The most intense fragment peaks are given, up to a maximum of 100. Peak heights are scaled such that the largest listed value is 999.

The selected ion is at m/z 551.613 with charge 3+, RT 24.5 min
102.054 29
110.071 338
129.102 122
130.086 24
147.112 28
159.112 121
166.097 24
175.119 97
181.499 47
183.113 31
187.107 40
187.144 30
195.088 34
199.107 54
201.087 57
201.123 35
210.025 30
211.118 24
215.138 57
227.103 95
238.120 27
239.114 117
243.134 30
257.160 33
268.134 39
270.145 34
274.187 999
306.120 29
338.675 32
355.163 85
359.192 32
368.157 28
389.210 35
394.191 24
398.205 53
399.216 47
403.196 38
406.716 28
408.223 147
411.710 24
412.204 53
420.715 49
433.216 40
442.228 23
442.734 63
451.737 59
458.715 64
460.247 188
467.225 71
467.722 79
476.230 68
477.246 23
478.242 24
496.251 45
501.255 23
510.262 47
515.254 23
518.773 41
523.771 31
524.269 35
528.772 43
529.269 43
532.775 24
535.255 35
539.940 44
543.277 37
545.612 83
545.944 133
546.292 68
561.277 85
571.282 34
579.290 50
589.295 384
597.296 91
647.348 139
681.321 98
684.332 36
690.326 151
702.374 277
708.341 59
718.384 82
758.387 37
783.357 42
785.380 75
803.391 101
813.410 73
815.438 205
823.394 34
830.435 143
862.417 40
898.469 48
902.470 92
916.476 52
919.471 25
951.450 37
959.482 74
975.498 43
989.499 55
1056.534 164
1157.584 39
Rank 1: HTEKTPEQIEADVR
Conf.: 99%
Modified residues: none; Chemical formula: C69H113N21O26; Share of listed intensity explained: 63%; Cleavages seen: 13 of 13; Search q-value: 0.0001; From protein: ATP-dependent Clp protease proteolytic subunit (KIW84_042322, A0A9D4XE19); Organism: Pisum sativum; Precursor neutral mass: 1651.817 Da; Residues whose order the peaks leave open: none
Matched peaks: 102.054: immonium E, 110.071: immonium H, 175.119: y1, 199.107: TP internal, 201.087: EA internal, 211.118: a2, 215.138: IE-28 internal, 227.103: PE internal, 239.114: b2, 243.134: IE internal, 257.160: y2-17, 274.187: y2, 338.675: b6-18(2+), 355.163: PEQ internal, 359.192: TEK internal, 368.157: b3, 389.210: y3, 403.196: b7-18(2+), 406.716: y7-18(2+), 412.204: b7(2+), 442.228: QIEA internal, 460.247: y4, 467.225: b8-18(2+), 467.722: b8-17(2+), 476.230: b8(2+), 478.242: b4-18, 496.251: b4, 523.771: b9-18(2+), 524.269: b9-17(2+), 528.772: y9(2+), 529.269: y9(2+) isotope, 532.775: b9(2+), 545.612: precursor-18(3+), 545.944: precursor-17(3+), 571.282: y5-18, 579.290: y10(2+), 589.295: y5, 597.296: b5, 681.321: b12-18(2+), 690.326: b12(2+), 702.374: y6, 758.387: y13(2+), 813.410: y7-17, 823.394: b7, 830.435: y7, 951.450: b8, 959.482: y8, 1056.534: y9, 1157.584: y10

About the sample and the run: Sample source (organism): Lathyrus oleraceus. The study asks how lipids move from the chloroplast envelope to the thylakoid membrane, testing for direct membrane contacts. Pea chloroplast membranes were split into inner envelope and thylakoid fractions and then separated on continuous sucrose gradients. Serial gradient fractions were profiled by proteomics to find proteins enriched in an intermediate-density membrane population. Protein cleavage by trypsin. Instrument of acquisition: Orbitrap Eclipse.